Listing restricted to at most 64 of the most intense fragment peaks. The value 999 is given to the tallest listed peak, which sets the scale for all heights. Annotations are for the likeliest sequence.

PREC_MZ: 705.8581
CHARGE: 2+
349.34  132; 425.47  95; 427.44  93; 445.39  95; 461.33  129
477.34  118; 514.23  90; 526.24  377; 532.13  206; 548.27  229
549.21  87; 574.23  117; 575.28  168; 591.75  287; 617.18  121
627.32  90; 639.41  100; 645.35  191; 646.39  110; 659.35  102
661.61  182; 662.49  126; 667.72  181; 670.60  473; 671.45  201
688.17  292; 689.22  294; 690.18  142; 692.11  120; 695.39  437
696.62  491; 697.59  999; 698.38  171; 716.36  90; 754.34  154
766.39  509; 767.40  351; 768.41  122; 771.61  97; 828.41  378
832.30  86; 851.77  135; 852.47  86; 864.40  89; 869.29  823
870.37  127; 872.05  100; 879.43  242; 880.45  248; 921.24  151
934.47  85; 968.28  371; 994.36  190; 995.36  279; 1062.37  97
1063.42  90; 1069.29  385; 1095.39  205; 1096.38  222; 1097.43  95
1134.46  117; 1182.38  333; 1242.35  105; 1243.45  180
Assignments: 349.34 = y3, 477.34 = y4, 548.27 = y5, 695.39 = y6, 766.39 = y7, 879.43 = y8, 994.36 = y9, 1095.39 = y10, 670.60 = y12^2, 532.13 = b5, 645.35 = b6, 716.36 = b7, 934.47 = b9, 1062.37 = b10, 514.23 = b5-H2O, 627.32 = b6-H2O, 696.62 = parent-H2O^2, 549.21 = y5 13C
ID: APFTDIAFAQAMK - 99%
Mods: none | Theoretical neutral mass: 1409.7013 Da | Matched intensity: 29% | Cleavages seen: 9 of 12 | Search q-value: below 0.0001 | Source protein: NADH dehydrogenase [ubiquinone] 1 alpha subcomplex subunit 10, mitochondrial (BEMITA_LOCUS1674, A0A9N9ZY87) | Order taken from the database: P2-F3, A11-K13

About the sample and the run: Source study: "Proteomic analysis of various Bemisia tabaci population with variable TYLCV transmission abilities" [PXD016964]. The sample was obtained from Bemisia tabaci. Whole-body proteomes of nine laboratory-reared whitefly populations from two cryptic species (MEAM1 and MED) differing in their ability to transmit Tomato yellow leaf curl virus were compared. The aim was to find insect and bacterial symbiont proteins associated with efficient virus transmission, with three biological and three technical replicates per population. Sample details: material: whole adult insects; medium: cotton seedlings. The protease used was trypsin. The peptides were measured on LTQ Orbitrap Velos. Fragments were measured at unit resolution, so match them within 0.5 m/z.